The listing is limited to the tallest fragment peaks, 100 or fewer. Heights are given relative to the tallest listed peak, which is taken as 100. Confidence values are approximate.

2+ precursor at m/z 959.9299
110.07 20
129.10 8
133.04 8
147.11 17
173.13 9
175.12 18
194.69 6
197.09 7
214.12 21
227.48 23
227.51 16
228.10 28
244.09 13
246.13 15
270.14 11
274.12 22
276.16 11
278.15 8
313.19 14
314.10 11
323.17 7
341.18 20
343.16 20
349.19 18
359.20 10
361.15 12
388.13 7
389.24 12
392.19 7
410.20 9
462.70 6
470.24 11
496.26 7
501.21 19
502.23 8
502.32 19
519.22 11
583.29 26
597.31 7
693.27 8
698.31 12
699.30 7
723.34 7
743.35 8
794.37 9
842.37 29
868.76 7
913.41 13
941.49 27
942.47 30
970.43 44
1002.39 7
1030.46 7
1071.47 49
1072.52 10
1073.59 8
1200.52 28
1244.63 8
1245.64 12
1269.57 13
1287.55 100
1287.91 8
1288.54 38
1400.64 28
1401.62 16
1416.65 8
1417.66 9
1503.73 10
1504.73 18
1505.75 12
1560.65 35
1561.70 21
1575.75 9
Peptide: ASSIC(+57.02)ISETGAGSDSFAMK (high)
PTMs: carbamidomethylation on C5; Matched intensity: 47%; Bond coverage: 14 of 18; Source protein: Short/branched chain specific acyl-CoA dehydrogenase, mitochondrial (ACADSB, Q5EAD4); Observed mass: 1917.845 Da; Order taken from the database: A1-I4, G12-S13
Fragment matches:
ion	m/z
y13	1287.55
y11	1071.47
y10	970.43
y15	1560.65
y8	842.37
y12	1200.52
b3-18	228.10
y14	1400.64
y5	583.29
internal IC(+57.02)	274.12
b4-18	341.18
b5-18	501.21
y3	349.19
y1	147.11
y9	913.41
y6	698.31
internal SIC(+57.02)	361.15
b5	519.22
b4	359.20
y2	278.15
immonium C(cam)	133.04
y1-18	129.10
y4	496.26

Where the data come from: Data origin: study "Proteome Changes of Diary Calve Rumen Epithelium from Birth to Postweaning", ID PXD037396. The material is from Bos taurus. Recorded for this sample: strain: Holstein; material: rumen epithelium. Protein cleavage by trypsin. The mass spectrometer used was Q Exactive HF, with HCD as the fragmentation method.